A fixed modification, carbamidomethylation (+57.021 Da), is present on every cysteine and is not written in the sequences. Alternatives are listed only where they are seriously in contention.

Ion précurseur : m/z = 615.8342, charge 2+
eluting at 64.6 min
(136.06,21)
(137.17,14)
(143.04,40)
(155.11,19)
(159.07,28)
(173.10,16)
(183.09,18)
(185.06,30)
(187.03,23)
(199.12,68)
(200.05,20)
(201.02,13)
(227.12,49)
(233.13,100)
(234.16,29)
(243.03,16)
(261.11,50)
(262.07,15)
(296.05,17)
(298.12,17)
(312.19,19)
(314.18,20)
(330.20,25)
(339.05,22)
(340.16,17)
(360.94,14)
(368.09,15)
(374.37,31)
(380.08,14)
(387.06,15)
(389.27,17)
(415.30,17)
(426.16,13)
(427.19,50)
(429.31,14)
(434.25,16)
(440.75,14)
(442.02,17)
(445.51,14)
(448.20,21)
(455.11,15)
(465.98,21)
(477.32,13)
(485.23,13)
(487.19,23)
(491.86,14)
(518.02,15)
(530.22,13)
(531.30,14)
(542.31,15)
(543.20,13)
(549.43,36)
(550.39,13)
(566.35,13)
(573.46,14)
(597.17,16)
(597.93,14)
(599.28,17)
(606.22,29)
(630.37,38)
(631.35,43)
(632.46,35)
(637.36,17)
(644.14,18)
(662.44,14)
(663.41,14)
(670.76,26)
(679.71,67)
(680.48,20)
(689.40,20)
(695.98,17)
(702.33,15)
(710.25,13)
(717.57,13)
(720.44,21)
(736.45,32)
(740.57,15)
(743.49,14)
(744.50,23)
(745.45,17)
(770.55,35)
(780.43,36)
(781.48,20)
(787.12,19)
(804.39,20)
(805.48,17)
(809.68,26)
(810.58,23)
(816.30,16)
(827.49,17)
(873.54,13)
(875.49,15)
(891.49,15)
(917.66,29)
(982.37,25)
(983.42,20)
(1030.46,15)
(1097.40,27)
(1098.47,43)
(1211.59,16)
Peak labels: 155.11 y1, 531.30 y4, 804.39 y6, 917.66 y7, 1030.46 y8, 314.18 b3, 427.19 b4, 183.09 b2-H2O, 296.05 b3-H2O, 173.10 a2
Peptide: LSLLCIDFNK[+8.0142] 65%
Precursor neutral mass: 1229.654 Da

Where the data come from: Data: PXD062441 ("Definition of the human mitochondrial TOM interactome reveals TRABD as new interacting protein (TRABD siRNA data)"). The sample was taken from Homo sapiens. Enzymatic digestion was performed using trypsin. Fragmentation was carried out by HCD, with Orbitrap Ascend as the instrument. Fragment tolerance: 0.5 m/z.